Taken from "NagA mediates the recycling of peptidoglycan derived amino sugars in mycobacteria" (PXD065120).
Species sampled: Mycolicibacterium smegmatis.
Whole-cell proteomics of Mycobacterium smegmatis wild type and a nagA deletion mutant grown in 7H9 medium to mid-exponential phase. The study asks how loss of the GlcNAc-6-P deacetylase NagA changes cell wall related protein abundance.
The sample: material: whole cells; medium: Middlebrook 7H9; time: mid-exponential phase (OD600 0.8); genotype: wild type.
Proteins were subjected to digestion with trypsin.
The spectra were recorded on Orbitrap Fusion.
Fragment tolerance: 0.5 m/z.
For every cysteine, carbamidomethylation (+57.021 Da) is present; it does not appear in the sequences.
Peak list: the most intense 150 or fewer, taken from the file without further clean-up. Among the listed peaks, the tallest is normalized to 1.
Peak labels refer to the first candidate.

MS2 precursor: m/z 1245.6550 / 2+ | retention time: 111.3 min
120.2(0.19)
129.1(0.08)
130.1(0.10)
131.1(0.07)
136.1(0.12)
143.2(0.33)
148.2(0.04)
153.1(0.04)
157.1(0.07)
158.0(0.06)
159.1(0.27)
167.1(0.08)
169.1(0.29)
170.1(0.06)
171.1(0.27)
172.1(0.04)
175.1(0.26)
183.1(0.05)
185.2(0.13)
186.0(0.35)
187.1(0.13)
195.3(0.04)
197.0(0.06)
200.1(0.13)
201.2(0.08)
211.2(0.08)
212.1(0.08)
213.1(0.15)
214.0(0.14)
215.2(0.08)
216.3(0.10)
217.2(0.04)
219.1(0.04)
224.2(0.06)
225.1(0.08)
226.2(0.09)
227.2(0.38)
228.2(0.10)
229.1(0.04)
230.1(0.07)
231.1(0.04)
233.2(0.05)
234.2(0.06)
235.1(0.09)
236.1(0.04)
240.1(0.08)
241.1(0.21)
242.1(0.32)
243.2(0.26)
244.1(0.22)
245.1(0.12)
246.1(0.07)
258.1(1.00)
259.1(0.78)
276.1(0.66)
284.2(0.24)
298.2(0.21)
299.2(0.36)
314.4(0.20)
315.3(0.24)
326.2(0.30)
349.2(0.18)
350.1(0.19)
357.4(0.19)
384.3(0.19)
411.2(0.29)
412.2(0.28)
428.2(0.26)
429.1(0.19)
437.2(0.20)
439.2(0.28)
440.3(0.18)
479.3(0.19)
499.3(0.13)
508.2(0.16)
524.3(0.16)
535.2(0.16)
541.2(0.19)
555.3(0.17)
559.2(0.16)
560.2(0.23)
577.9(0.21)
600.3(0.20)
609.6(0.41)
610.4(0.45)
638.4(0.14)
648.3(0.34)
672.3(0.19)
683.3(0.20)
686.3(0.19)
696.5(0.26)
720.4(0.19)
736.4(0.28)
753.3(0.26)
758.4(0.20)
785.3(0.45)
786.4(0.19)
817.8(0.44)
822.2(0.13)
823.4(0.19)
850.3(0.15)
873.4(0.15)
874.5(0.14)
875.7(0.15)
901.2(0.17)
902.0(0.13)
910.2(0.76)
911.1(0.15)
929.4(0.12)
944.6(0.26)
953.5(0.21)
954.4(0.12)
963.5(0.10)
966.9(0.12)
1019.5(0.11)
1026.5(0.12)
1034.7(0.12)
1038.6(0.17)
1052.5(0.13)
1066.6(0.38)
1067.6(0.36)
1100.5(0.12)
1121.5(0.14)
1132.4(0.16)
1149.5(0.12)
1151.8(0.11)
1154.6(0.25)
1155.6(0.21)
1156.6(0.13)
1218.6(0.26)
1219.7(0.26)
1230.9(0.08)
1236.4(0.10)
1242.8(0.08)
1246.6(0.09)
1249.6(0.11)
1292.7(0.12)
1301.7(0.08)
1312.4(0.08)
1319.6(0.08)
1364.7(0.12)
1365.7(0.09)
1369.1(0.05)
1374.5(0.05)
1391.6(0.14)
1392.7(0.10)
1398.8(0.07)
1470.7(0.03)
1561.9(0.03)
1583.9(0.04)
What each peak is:
y1-H2O	130.1
imm. Y	136.1
imm. W	159.1
b2-NH3	169.1
b2	186.0
y2-H2O	258.1
y2	276.1
b3	349.2
y4-H2O	428.2
b4	535.2
y5-H2O	541.2
y5	559.2
b5	648.3
y6	672.3
b6	785.3
b6 13C	786.4
b16²⁺	910.2
b8	953.5
b8 13C	954.4
a9	1038.6
b9	1066.6
b11	1292.7
b12	1391.6
b12 13C	1392.7
Candidate: GQYWIHPALPEVIENALLGLQE (very strong)
Monoisotopic mass: 2489.2955 Da
Precursor mass error: -0.0 ppm
Intensity explained: 26%
Backbone bonds with an ion: 12 of 21
Measured neutral mass: 2489.295 Da